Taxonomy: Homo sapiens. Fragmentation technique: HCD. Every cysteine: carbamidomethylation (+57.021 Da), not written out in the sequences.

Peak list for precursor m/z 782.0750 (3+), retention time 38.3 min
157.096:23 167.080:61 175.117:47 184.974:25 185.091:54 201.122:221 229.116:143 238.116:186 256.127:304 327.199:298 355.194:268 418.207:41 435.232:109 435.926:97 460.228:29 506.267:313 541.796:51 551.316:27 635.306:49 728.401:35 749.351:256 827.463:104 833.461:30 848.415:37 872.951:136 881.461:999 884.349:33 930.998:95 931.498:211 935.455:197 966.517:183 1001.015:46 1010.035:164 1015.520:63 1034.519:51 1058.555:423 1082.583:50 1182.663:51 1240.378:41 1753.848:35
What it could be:
* VEPSAVPTRYPLVSVNEAPYR [firm, 99%]
Elemental formula: C106H166N28O32
Monoisotopic mass: 2343.2223 Da
Precursor error: -8.2 ppm
Share of listed intensity explained: 79%
Bond coverage: 13 of 20
Protein match: Heat shock transcription factor, Y-linked (HSFY1, Q96LI6)
Protein positions: 340-360
Organism: Homo sapiens
Order taken from the database: V1-E2, P7-L12, P19-Y20
Annotated peaks: 157.10: internal PS-28; 167.08: internal PS-18; 175.12: y(1); 185.09: internal PS; 201.12: a(2); 229.12: b(2); 238.12: internal PSA-18; 256.13: internal PSA; 355.19: internal PSAV; 418.21: y(3)-17; 435.23: y(3); 506.27: y(4); 635.31: y(5); 728.40: internal PTRYPL; 749.35: y(6); 848.42: y(7); 872.95: y(15)-17^2+; 881.46: y(15)^2+; 931.00: y(16)^2+; 935.46: y(8); 966.52: y(17)^2+; 1001.02: y(18)-18^2+; 1010.04: y(18)^2+; 1034.52: y(9); 1058.56: y(19)^2+